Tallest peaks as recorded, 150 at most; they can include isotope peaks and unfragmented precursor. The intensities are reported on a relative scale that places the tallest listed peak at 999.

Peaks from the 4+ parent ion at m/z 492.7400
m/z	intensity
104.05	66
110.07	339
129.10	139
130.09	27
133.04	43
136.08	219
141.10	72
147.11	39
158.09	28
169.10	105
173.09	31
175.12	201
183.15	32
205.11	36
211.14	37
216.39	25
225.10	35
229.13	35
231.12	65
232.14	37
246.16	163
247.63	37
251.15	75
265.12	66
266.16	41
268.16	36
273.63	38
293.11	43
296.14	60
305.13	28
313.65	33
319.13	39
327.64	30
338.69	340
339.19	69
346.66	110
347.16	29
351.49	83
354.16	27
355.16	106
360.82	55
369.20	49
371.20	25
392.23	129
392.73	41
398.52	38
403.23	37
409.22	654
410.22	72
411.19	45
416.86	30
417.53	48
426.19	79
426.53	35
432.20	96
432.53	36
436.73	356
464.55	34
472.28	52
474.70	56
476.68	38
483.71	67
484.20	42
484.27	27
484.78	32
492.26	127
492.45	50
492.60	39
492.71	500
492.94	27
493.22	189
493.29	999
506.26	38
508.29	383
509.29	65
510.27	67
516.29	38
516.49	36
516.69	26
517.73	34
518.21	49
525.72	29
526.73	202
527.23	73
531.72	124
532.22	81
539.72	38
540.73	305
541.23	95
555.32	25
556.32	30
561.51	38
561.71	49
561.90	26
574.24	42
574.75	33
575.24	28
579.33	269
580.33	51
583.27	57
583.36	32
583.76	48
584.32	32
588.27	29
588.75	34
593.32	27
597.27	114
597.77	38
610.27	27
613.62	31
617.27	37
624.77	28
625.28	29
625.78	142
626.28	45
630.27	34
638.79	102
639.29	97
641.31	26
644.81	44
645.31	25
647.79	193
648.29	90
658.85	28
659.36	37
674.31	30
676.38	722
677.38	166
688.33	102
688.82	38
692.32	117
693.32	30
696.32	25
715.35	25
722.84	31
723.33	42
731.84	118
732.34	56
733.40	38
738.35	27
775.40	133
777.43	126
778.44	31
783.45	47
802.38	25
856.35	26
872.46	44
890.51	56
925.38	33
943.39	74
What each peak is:
mz,ion
104.05,imm(M)
110.07,imm(H)
133.04,imm(C(cam))
136.08,imm(Y)
141.10,int(PA-CO)
158.09,y(1)-NH3
169.10,int(PA)
175.12,y(1)
205.11,y(3)^2
229.13,y(2)-NH3
246.16,y(2)
247.63,b(4)^2
251.15,int(HL)
266.16,b(2)
268.16,int(PAV)
319.13,b(5)-NH3^2
327.64,b(5)^2
338.69,y(6)^2
339.19,y(6)^2 13C
409.22,y(3)
410.22,y(3) 13C
508.29,y(4)
539.72,b(9)^2
579.33,y(5)
580.33,y(5) 13C
584.32,y(11)^2
659.36,y(6)-NH3
676.38,y(6)
677.38,y(6) 13C
777.43,y(7)
778.44,y(7) 13C
890.51,y(8)
Proposed peptides:
  KHNNC[Carbamidomethyl]M[Oxidation]AS[Dehydrated]HLTPAVYAR [probable]
Mods: carbamidomethylation on C5, oxidation on M6 and dehydration on S8; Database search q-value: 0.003; Protein: Creatine kinase U-type, mitochondrial (Ckmt1, P30275); Protein positions: 59-75; Taxon: Mus musculus; Precursor neutral mass: 1966.931 Da

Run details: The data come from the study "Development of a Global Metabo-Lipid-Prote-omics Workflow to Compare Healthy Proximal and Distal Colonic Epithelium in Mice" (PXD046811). Sample from Mus musculus. Proximal and distal colonic epithelium of healthy wild-type mice were compared using a combined metabolomics, lipidomics and proteomics workflow. Each colon region was sampled from four mice in three biopsies each. The proteomics data are label-free. Experimental condition: genotype: wild type; health: healthy. For digestion, trypsin was used. Acquired on Q Exactive HF-X with HCD.